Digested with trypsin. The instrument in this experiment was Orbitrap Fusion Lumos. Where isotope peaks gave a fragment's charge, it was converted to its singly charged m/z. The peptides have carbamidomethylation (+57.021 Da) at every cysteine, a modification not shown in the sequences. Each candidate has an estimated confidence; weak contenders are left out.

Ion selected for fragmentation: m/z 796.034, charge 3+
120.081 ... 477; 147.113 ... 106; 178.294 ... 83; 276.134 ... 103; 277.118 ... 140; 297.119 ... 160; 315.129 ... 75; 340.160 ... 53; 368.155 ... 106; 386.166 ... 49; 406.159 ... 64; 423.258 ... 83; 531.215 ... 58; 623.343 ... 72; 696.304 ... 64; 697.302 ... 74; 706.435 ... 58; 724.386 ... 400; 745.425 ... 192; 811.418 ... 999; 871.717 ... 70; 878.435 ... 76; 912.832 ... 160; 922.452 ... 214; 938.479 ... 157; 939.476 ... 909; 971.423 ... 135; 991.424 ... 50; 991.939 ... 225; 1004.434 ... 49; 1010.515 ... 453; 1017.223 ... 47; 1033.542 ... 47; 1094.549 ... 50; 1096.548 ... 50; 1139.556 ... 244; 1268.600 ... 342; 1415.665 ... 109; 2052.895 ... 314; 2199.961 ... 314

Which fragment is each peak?
811.42 y7+
939.48 y8+
120.08 Imm-F
1010.52 y9+
724.39 y6+
1268.60 y11+
1139.56 y10+
922.45 y8-NH3+
297.12 b3-H2O+
277.12 int. FE
971.42 b8+
1415.67 y12+
147.11 y1+
368.16 b4-H2O+
276.13 int. FQ
423.26 y3+
315.13 b3+
623.34 y5+
696.30 b6+
406.16 int. FEE
531.22 b5-H2O+
386.17 b4+

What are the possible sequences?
{"ENAAYFQFFEEAQSTEAYLK": "near certain, 99%"}

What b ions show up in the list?
b3, b4, b6 and b8.

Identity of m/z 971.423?
mz=971.423; ion=b8+; description=the first 8 residues (ENAAYFQF), charge 1+